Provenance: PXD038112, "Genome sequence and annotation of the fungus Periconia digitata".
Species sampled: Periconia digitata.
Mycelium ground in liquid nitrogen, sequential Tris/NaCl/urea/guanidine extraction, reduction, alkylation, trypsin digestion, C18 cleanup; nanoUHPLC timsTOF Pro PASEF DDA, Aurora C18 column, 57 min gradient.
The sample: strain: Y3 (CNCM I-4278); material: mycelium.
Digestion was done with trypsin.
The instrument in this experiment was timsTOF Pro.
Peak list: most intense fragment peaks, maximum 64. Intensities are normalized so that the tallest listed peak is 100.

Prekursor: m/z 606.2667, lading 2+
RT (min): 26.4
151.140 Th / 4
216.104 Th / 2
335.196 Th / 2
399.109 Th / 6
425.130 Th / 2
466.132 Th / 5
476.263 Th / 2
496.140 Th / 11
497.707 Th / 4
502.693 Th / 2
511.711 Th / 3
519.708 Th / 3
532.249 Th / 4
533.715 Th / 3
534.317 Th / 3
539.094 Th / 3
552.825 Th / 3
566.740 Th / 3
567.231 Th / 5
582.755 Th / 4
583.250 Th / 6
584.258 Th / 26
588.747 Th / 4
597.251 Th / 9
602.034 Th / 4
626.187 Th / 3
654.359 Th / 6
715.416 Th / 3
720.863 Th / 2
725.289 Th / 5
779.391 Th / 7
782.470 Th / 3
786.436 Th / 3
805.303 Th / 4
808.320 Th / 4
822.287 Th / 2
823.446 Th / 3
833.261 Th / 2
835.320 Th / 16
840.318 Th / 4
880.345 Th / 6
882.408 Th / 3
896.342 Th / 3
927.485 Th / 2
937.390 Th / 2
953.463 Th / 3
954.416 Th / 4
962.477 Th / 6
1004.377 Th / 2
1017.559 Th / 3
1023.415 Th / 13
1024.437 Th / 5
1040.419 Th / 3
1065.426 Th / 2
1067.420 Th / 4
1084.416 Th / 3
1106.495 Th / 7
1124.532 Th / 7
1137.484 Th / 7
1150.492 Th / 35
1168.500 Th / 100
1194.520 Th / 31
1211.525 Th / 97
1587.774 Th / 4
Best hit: not identified
Precursor neutral mass: 1210.519 Da